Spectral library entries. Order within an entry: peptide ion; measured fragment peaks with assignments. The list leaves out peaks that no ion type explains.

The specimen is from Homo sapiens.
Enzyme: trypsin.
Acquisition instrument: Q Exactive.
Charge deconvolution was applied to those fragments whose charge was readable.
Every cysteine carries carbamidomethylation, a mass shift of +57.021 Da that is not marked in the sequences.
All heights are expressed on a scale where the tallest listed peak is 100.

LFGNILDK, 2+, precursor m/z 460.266
120.081[100%] (imm. F)
129.102[14%] (y1-H2O)
130.086[9%] (y1-NH3)
147.113[18%] (y1)
172.071[18%] (int GN)
205.097[2%] (int FG)
233.165[43%] (a2)
261.159[5%] (b2)
262.140[19%] (y2)
285.156[24%] (int GNI)
319.139[10%] (int FGN)
342.204[2%] (int ILD)
375.224[24%] (y3)
398.240[3%] (int GNIL)
404.228[11%] (a4)
432.225[9%] (b4)
488.305[7%] (y4)
659.371[59%] (y6)
806.438[37%] (y7)
Conf.: 99%